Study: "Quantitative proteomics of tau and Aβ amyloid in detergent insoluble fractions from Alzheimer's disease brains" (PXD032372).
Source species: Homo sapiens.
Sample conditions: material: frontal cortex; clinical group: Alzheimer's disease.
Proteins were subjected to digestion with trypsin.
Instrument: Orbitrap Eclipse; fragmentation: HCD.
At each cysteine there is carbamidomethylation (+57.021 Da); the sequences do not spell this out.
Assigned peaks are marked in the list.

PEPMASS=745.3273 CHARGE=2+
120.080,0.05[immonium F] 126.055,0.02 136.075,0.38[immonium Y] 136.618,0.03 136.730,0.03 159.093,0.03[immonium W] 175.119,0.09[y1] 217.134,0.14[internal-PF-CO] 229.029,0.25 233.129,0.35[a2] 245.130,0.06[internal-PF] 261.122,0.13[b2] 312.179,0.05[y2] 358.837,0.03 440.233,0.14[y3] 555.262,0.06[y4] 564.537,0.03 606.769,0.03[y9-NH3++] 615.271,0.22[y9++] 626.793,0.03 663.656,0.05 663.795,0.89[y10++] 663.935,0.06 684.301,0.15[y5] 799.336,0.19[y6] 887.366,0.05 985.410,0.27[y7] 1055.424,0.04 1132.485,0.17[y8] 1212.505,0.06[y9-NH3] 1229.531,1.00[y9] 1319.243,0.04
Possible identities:
1. YPPFWDEDQHR (confidence 0.99)
Modifications: none; Elemental formula: C69H88N18O20; Monoisotopic mass: 1488.6422 Da; Precursor mass error: -1.5 ppm; Bonds covered: 10 of 10; Measured neutral mass: 1488.640 Da; Specificity: one end was not made by the enzyme